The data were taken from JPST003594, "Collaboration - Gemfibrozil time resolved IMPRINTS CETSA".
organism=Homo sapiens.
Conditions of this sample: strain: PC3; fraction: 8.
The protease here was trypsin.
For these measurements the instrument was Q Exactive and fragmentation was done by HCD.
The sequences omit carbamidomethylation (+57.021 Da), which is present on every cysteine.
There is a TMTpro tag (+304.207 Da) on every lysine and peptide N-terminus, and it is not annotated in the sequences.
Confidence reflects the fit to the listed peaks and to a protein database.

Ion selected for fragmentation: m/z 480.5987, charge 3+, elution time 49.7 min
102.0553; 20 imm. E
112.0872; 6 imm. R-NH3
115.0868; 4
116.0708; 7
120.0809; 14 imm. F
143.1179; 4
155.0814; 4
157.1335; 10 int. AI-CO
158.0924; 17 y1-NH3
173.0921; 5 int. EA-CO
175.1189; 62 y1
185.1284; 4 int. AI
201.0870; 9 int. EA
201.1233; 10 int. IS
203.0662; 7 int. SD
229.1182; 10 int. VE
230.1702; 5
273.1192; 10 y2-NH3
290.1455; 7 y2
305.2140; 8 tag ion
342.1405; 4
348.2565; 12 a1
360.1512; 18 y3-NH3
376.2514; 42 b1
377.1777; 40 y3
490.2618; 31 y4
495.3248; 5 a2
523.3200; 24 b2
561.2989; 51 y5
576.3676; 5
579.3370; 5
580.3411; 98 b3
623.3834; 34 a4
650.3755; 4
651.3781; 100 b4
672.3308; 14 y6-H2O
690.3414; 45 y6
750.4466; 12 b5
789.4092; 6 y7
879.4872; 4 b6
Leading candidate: AFGAVEAISDR, 99%
PTMs: only the fixed ones | Chemical formula: C57[13C]7H103N15[15N]2O20 | Monoisotopic mass: 1438.7741 Da | Share of listed intensity explained: 94% | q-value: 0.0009 | Source protein: Cathepsin B (CTSB, P07858) | Position in protein: 110-120 | Neutral mass: 1438.774 Da | Specificity: one end was not made by the enzyme | Residues the ladder does not order: none